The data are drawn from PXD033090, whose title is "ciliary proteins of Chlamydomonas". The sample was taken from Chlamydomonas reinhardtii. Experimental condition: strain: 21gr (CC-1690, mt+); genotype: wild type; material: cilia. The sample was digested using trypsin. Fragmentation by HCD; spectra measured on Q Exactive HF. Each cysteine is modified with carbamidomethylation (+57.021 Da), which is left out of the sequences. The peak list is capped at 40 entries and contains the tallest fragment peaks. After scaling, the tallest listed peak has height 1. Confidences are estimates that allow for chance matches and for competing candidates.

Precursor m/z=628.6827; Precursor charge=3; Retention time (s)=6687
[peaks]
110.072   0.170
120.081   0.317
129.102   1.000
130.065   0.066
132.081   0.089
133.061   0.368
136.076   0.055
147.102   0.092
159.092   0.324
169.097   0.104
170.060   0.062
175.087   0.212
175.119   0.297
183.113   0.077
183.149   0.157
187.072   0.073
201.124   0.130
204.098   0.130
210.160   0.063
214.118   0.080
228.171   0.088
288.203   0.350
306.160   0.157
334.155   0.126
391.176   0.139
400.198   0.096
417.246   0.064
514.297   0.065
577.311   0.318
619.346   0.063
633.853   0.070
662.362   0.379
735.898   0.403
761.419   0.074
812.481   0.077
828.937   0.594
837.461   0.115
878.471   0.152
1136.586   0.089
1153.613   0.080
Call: KVWFGLPAMPSRPELR
Probability correct: 0.99
Also possible: nothing close
Elemental formula: C88H138N24O20S | Calculated monoisotopic mass: 1883.0240 Da | Precursor mass error: +1.2 ppm | Share of listed intensity explained: 58% | Backbone bonds with an ion: 10 of 15 | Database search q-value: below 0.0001 | Protein's organism: Chlamydomonas reinhardtii | Precursor neutral mass: 1883.026 Da | Residues the ladder does not order: P7-R12
What each peak is: 175.119: y1 +R, 288.203: y2 +L, 417.246: y3 +E, 514.297: y4 +P, 1153.613: y10, 577.311: y10++, 633.853: y11++ +L, 662.362: y12++ +G, 735.898: y13++ +F, 828.937: y14++ +W, 878.471: y15++ +V, 228.171: b2 +KV, 837.461: y7-NH3, 1136.586: y10-NH3, 210.160: b2-H2O, 169.097: PA internal, 306.160: WF-CO internal, 334.155: WF internal, 391.176: WFG internal, 120.081: Imm-F, 159.092: Imm-W